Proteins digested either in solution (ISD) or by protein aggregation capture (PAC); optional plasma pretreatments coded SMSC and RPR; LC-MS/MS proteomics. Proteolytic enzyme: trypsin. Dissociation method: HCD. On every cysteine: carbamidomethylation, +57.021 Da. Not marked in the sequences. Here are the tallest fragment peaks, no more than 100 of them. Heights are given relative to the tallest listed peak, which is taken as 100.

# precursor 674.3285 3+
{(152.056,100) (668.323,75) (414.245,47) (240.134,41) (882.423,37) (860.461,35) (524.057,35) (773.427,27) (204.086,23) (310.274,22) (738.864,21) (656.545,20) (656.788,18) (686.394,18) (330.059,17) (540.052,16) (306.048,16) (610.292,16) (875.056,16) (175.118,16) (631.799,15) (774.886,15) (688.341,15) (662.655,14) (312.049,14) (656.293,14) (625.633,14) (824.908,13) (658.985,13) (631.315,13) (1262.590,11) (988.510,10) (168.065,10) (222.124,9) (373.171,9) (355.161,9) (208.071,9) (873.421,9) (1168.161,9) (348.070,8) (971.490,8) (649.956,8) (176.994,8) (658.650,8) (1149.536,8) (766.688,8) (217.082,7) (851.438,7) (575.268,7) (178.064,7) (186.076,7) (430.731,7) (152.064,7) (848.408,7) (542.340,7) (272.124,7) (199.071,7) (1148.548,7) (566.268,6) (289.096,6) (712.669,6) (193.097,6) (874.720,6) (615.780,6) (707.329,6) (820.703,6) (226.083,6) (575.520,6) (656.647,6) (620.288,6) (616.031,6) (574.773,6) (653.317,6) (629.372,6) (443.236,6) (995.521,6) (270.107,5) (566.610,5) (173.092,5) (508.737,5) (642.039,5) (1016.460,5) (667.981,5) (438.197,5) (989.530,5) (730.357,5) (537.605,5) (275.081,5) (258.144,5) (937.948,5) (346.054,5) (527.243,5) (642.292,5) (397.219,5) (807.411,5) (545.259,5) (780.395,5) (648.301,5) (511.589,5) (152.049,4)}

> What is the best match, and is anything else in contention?
EKDTATLNCQSSGSKPAAR
Confidence in the match: high, 99%

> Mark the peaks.
internal-TA 173.09; y1 175.12; internal-DT-H2O 199.07; internal-DT 217.08; b2-H2O 240.13; b2 258.14; internal-NC 275.08; internal-CQ 289.10; b3-H2O 355.16; b3 373.17; y4-NH3 397.22; y4 414.25; y9++ 430.73; b5-H2O 527.24; y5 542.34; b5 545.26; y11-NH3++ 566.27; y11++ 574.77; b11-H2O++ 615.78; y6 629.37; y18+++ 631.32; y12++ 631.80; precursor-H2O+++ 668.32; y7 686.39; y13++ 688.34; y14-NH3++ 730.36; y14++ 738.86; y8 773.43; y16++ 824.91; y9 860.46; b8 873.42; y17++ 882.42; y18-NH3++ 937.95; y10-NH3 971.49; y10 988.51; y11 1148.55; y12 1262.59